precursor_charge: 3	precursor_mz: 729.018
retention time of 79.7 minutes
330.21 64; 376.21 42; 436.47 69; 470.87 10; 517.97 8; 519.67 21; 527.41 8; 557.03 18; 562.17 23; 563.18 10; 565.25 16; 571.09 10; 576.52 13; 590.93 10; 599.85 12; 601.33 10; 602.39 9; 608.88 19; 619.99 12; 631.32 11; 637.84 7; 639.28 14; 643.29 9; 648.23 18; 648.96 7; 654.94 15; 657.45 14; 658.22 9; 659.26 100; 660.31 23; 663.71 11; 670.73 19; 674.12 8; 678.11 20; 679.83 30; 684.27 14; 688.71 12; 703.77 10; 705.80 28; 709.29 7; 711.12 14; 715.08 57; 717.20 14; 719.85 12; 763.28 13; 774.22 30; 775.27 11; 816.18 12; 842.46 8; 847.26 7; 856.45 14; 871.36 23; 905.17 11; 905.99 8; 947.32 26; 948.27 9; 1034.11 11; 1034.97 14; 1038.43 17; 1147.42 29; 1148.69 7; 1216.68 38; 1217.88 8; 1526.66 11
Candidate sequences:
1. [+229.1629]-EELSSGDSLS[+79.9663]PDPWK[+229.1629] (firm)
Theoretical neutral mass: 2184.0393 Da; Backbone bonds with an ion: 10 of 14; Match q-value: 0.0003; Protein: Afadin (AFDN, P55196); Precursor neutral mass: 2184.032 Da
Ions assigned: [(330.21, "y3²⁺"), (376.21, "y1"), (436.47, "y5²⁺"), (470.87, "y6-H3PO4²⁺"), (517.97, "b8²⁺"), (519.67, "y6²⁺"), (527.41, "y7-H3PO4²⁺"), (562.17, "y2"), (563.18, "y2 M+1"), (565.25, "b9-H2O²⁺"), (576.52, "y7²⁺"), (601.33, "b3"), (608.88, "b10-H3PO4²⁺"), (619.99, "y8²⁺"), (657.45, "b11-H3PO4²⁺ or b10²⁺"), (659.26, "y3"), (660.31, "y3 M+1"), (705.80, "y10²⁺"), (715.08, "b12-H3PO4²⁺"), (763.28, "b13-H3PO4²⁺"), (774.22, "y4"), (856.45, "b14-H3PO4²⁺"), (871.36, "y5"), (947.32, "b7"), (948.27, "b7 M+1"), (1038.43, "y6"), (1147.42, "b9"), (1526.66, "b12")]

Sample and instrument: Organism of origin: Homo sapiens. Digestion was done with trypsin. Instrument used: Orbitrap Fusion Lumos. Fragmentation used: CID. MS2 resolution: low (0.5 m/z tolerance).